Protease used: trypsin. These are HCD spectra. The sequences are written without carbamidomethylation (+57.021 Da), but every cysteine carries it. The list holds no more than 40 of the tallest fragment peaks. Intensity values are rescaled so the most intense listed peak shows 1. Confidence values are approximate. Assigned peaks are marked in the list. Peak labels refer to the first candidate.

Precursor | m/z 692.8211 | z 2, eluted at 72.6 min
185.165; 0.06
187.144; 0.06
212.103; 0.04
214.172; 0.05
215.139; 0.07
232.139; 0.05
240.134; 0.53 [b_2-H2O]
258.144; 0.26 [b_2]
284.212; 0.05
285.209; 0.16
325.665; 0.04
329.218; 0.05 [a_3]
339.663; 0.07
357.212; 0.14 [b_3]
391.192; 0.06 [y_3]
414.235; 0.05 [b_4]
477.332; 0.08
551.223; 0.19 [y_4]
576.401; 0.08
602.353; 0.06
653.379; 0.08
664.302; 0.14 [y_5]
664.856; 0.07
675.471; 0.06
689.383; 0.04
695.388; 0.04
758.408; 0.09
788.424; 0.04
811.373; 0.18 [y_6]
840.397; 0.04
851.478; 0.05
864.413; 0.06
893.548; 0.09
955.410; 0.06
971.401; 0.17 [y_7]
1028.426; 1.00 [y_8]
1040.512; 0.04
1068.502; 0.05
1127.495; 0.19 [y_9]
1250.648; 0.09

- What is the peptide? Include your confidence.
  (carb)-TLVGCFLCTDR (prob. 99%)

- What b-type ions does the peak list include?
  b2, b3 and b4.